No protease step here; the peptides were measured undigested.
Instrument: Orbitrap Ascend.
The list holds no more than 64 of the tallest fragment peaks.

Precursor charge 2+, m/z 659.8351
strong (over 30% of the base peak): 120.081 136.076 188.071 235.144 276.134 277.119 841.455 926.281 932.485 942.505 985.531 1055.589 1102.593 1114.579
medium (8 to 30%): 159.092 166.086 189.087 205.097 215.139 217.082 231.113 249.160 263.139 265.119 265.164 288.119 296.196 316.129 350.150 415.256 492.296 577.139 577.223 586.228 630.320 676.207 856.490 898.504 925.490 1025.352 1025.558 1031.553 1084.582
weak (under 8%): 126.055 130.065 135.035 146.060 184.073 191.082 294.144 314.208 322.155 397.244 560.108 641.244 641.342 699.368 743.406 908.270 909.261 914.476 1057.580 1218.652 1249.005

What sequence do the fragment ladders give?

Charge 2+ and m/z 659.8351 put the neutral mass of the precursor at 1317.656 Da.

y series, reading in from the C-terminus, initial value water plus a proton (19.018):
y1 205.097: +186.079 = W
y? 932.485: +727.388 = a stretch that the mass alone does not identify
y? 1031.553: +99.068 = V
y? 1102.593: +71.040 = A
Intact peptide (MH+) less the final y ion: 216.07 = a mass that would fit D + T, or E + S

b ions read from the N-terminal end; the starting point is a proton (1.007):
b2 217.082: +216.075 = a mass that would fit C + L/I, or D + T, or E + S
b3 288.119: +71.037 = A
b? 630.320: +342.201 = a stretch that the mass alone does not identify
b? 743.406: +113.086 = L/I
b? 856.490: +113.084 = L/I
b? 985.531: +129.041 = E
b? 1114.579: +129.048 = E
Final b -> MH+ less water: 186.07 = W

Between the cleavages of b 630.320 and y 932.485, by the precursor mass: 243.13 = a mass that would fit D + K, or R + S

The steps fix [216.075]AV[243.13]LLEEW, where a mass stands for residues that they leave open. L stands for leucine or isoleucine, which have the same mass.

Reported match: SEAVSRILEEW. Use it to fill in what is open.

SE accounts for the 216.075 gap (calc. 216.075).
SR accounts for the 243.13 gap (calc. 243.133).
Its calculated mass is 1317.656 Da, and the precursor gives 1317.656.

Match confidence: 99%
Annotated peaks:
  159.09 imm. W
  189.09 a2
  205.10 y1
  217.08 b2
  288.12 b3
  316.13 y2-H2O
  630.32 b6
  743.41 b7
  856.49 b8
  914.48 y7-H2O
  932.49 y7
  985.53 b9
  1031.55 y8
  1084.58 y9-H2O
  1102.59 y9
  1114.58 b10
Looks chimeric with: VYITNYRLYL (2+), giving b2 263.14, y6 841.46, y7 942.51, y8 1055.59, y9 1218.65